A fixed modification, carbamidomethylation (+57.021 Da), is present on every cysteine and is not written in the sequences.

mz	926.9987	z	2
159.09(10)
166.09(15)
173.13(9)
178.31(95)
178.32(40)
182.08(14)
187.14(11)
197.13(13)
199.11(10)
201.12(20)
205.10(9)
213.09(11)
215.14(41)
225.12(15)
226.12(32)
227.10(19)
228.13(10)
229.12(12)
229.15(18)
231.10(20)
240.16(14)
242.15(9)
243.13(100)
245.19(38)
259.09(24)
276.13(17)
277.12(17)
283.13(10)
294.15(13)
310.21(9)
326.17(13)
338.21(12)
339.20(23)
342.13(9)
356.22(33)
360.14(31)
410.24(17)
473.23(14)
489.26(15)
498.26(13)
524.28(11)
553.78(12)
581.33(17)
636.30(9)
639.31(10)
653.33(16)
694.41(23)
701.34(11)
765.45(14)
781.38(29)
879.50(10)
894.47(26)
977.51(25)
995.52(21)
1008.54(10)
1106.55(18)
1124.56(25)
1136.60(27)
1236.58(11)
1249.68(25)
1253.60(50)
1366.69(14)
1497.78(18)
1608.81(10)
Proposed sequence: ELIPQIANEQLTEELL - 0.99
Precursor mass error: -0.1 ppm | Explained intensity: 40% | Bonds covered: 10 of 15 | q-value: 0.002 | Measured neutral mass: 1851.983 Da | Stretches of unproven order: E1-L2, P4-Q5, T12-E14
Marked peaks: b(2) (243.13), a(2) (215.14), y(2) (245.19), b(3) (356.22), int TEE (360.14), b(10) (1136.60), b(11) (1249.68), int IPQ (339.20), b(6) (694.41), y(13) (1497.78), b(5) (581.33), int PQIA (410.24), int PQIANE (653.33), b(2)-H2O (225.12), b(7) (765.45), int LTEE (473.23), b(3)-H2O (338.21), int PQIAN (524.28), b(14) (1608.81), b(8) (879.50), b(9) (1008.54), int TEE-H2O (342.13)

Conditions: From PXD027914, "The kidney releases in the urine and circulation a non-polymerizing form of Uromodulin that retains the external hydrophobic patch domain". Derived from Homo sapiens. Sample conditions: method: Orbitrap Fusion Lumos, chymotrypsin digest, EThcD. Proteins were subjected to digestion with chymotrypsin. Ions fragmented via HCD.